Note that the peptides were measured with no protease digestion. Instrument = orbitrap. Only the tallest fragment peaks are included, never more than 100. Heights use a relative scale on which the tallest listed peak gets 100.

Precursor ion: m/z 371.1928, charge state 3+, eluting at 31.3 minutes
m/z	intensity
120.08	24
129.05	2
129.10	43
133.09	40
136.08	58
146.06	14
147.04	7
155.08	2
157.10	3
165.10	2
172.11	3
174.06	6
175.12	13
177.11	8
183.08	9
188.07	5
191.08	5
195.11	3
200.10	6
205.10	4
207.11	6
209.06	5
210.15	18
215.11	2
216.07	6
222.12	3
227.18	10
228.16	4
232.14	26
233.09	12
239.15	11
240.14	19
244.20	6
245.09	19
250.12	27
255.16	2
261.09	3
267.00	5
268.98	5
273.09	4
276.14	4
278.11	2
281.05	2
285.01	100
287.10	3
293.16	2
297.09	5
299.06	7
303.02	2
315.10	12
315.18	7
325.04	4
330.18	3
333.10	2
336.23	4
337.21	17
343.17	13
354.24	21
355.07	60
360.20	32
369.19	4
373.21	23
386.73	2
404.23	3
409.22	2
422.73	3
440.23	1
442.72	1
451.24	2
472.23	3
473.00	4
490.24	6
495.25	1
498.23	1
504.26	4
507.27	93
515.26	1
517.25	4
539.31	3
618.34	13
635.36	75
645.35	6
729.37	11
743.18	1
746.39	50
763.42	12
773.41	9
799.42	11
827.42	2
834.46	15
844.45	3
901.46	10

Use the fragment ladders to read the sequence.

Precursor at m/z 371.1928 and 3+, hence neutral mass 1110.557 Da.

y series, read from the C-terminus, starting from water plus a proton (19.018):
y1 175.12: +156.10 = R
y2 232.14: +57.02 = G
y3 360.20: +128.06 = Q
y4 507.27: +147.07 = F
y5 635.36: +128.09 = K
y6 763.42: +128.06 = Q
y7 834.46: +71.04 = A
Whole peptide (MH+) minus the last y ion: 277.10 = possibly N + Y

Partial sequence: <277.10>AQKFQGR.

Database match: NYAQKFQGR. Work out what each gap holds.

277.10 Da is NY, whose residues add up to 277.106.
Total: 1110.557 Da calculated, 1110.557 Da from the precursor.

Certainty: secure, 99%
Peak assignments: 120.08 (Imm-F) | 136.08 (Imm-Y) | 172.11 (int. AQ-CO) | 175.12 (y1) | 200.10 (int. AQ) | 215.11 (y2-NH3) | 232.14 (y2) | 250.12 (a2) | 261.09 (b2-NH3) | 276.14 (int. FQ) | 278.11 (b2) | 343.17 (y3-NH3) | 360.20 (y3) | 404.23 (int. QKF) | 409.22 (y7-NH3^2) | 490.24 (y4-NH3) | 507.27 (y4) | 618.34 (y5-NH3) | 635.36 (y5) | 746.39 (y6-NH3) | 763.42 (y6) | 834.46 (y7)